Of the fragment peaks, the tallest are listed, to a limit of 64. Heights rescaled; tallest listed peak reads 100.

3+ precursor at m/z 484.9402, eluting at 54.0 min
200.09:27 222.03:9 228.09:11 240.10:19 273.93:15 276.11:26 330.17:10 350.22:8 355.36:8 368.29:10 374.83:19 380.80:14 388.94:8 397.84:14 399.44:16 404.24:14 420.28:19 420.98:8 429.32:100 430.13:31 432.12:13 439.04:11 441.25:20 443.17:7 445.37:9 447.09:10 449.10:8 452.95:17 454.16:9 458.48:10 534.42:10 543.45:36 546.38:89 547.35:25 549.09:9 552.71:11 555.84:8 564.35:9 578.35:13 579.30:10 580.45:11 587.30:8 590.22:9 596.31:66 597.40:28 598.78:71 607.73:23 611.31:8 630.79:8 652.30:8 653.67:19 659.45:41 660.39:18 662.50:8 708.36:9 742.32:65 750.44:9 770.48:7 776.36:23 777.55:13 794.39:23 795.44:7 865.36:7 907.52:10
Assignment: [Gln->pyro-Glu]-QKQLDPTLAAKKE
Est. probability: 99%
Calculated mass: 1451.7984 Da; Mass error: +0.3 ppm; Backbone bonds with an ion: 9 of 12; Precursor neutral mass: 1451.799 Da
Peak identities:
429.32 y8++
546.38 y5
596.31 b5
659.45 y6
543.45 y10++
597.40 b5 iso1
276.11 y2
547.35 y5 iso1
776.36 b7-H2O
794.39 b7
653.67 b12++
240.10 b2
660.39 y6 iso1
380.80 y7++
404.24 y3
397.84 b7++
777.55 b7-H2O iso1
580.45 b11-H2O++
330.17 y6++
907.52 b8
445.37 b8-H2O++
662.50 y12-H2O++
350.22 b3-H2O
795.44 b7 iso1

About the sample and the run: Species sampled: Schizosaccharomyces pombe OY26. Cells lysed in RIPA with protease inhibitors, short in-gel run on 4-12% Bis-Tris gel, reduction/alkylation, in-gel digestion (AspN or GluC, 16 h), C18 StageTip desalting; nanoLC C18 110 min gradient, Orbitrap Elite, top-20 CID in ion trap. Conditions of this sample: strain: oy26; material: whole cell lysate; extract: in-gel digest with GluC. The proteins had been digested by Glu-C. Instrument used: LTQ Orbitrap Elite. Fragmentation used: CID. MS2 resolution: low (0.5 m/z tolerance).